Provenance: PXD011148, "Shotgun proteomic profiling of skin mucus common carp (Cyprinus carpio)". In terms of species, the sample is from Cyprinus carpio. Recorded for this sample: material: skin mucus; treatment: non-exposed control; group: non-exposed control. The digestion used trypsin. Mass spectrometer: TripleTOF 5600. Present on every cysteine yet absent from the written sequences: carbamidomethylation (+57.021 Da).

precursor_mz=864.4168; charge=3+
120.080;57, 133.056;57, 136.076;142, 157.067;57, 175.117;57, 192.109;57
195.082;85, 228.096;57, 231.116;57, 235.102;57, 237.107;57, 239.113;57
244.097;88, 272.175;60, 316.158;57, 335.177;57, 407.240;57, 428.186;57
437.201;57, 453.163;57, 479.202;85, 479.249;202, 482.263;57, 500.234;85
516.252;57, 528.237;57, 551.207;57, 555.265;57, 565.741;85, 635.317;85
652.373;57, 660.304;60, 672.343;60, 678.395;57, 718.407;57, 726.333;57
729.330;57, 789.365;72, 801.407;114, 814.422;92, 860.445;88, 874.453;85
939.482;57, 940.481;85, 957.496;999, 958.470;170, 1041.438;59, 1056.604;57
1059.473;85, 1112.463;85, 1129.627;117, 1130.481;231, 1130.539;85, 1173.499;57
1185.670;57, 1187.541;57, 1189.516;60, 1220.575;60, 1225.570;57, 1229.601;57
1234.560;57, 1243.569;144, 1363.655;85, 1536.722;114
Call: AGEDMHTIGFAIYEVPPQFQGQR
P(correct): 0.90
Could also be: none found
Modified residues: none
Elemental formula: C116H171N31O35S
Calculated mass: 2590.2275 Da
Precursor error: +0.4 ppm
Cleavages seen: 8 of 22
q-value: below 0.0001
Observed mass: 2590.229 Da
Order not shown by the fragments: A1-I8, G9-F10, Y13-V15, P17-Q18, F19-Q22
Identified fragments: 120.080 = imm(F), 136.076 = imm(Y), 175.117 = y1, 239.113 = HT internal, 428.186 = b8 2+, 479.249 = y8 2+, 565.741 = b11 2+, 635.317 = y5, 860.445 = y7, 940.481 = y8-NH3, 957.496 = y8, 1041.438 = b10-H2O, 1059.473 = b10, 1112.463 = b11-H2O, 1130.481 = b11, 1225.570 = b12-H2O, 1243.569 = b12